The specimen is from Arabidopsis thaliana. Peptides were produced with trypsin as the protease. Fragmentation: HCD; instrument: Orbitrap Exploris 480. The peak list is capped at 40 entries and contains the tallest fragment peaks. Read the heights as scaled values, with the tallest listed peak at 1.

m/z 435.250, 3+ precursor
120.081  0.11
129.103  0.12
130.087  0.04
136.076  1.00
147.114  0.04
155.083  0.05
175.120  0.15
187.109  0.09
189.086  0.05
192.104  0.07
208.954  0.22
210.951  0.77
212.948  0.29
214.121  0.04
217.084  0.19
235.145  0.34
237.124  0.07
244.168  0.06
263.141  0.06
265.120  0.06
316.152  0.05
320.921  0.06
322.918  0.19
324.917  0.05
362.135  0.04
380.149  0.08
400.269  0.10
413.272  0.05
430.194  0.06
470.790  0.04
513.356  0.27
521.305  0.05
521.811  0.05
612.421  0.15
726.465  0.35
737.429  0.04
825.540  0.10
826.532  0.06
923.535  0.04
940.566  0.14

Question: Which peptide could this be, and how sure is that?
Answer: VYTDVNVIRPK, probability 99%

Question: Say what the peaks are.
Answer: [(129.103, "y1-H2O"), (130.087, "y1-NH3"), (136.076, "imm. Y"), (147.114, "y1"), (214.121, "internal VN"), (217.084, "internal TD"), (235.145, "a2"), (237.124, "internal YT-CO"), (244.168, "y2"), (263.141, "b2"), (265.120, "internal YT"), (316.152, "internal TDV"), (362.135, "internal YTD-H2O"), (380.149, "internal YTD"), (400.269, "y3"), (413.272, "y7²⁺"), (430.194, "internal TDVN"), (470.790, "y8²⁺"), (513.356, "y4"), (521.305, "y9²⁺"), (521.811, "y9²⁺ iso1"), (612.421, "y5"), (726.465, "y6"), (825.540, "y7"), (923.535, "y8-NH3"), (940.566, "y8")]

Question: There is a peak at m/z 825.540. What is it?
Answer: That peak, m/z 825.540, is y7: the last 7 residues (VNVIRPK), charge 1+.

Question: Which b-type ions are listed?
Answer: b2.

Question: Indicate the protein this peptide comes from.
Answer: Casein kinase II subunit alpha-2 (CKA2, Q08466), residues 76 to 86; it is shared, with other genes numbering 3.